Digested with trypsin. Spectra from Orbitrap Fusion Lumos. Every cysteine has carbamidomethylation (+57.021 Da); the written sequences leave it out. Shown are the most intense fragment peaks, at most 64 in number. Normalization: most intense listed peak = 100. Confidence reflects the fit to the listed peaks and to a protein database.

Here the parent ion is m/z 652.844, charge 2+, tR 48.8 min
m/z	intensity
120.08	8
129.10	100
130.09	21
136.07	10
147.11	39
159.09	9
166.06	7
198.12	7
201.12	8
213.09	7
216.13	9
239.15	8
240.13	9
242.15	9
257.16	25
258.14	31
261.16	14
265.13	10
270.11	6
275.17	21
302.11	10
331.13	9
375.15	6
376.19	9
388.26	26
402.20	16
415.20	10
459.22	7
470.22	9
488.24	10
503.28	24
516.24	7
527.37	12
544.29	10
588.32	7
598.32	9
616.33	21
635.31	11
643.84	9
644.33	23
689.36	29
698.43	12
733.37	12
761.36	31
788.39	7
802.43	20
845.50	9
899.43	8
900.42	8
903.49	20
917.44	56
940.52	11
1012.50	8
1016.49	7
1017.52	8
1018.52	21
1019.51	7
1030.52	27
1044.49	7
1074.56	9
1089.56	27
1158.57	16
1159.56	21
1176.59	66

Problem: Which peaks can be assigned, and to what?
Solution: y1-18 = 129.10, y1-17 = 130.09, y1 = 147.11, imm(W) = 159.09, b2-18 = 198.12, b2 = 216.13, internal IQ = 242.15, y2-18 = 257.16, y2-17 = 258.14, y2 = 275.17, internal WD = 302.11, internal SADT = 375.15, y3 = 388.26, b4 = 402.20, internal LWD = 415.20, b8(2+) = 459.22, y4 = 503.28, internal DTLW = 516.24, b6-18 = 598.32, b6 = 616.33, parent-18(2+) = 643.84, parent-17(2+) = 644.33, y5 = 689.36, b8-18 = 899.43, b8-17 = 900.42, y7 = 903.49, b8 = 917.44, b9-18 = 1012.50, y8 = 1018.52, b9 = 1030.52, y9 = 1089.56, b10 = 1158.57, y10-17 = 1159.56, y10 = 1176.59

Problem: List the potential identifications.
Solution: KSADTLWDIQK (high)

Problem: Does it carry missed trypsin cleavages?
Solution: 1 skipped, after K1.